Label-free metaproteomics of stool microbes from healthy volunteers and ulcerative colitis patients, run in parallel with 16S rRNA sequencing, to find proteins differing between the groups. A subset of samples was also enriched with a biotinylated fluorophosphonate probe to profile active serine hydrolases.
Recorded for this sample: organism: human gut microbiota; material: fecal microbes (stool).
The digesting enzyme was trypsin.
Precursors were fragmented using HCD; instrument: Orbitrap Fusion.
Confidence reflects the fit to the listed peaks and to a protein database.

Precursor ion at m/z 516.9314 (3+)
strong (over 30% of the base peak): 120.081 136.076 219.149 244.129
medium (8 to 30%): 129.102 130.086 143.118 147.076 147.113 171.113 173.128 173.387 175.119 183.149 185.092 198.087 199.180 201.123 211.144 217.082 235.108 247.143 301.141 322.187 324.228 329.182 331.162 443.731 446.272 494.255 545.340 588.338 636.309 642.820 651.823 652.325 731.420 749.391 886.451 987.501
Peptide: FVDTVTHIANEFR
ID confidence: 99%
Elemental formula: C70H105N19O21 | Calculated monoisotopic mass: 1547.7732 Da | Precursor mass error: -0.6 ppm | Matched intensity: 51% | Cleavages seen: 7 of 12 | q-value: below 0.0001 | Observed mass: 1547.772 Da | Residues whose order the peaks leave open: F1-V2, D3-V5, A9-E11
Interpreted peaks:
F immonium 120.081
internal TV-CO 173.128
y1 175.119
internal TV 201.123
internal DT 217.082
a2 219.149
b2 247.143
y2 322.187
y7++ 443.731
y8++ 494.255
y5 636.309
y11-H2O++ 642.820
y11++ 651.823
y11++ M+1 652.325
y6 749.391
y7 886.451
y8 987.501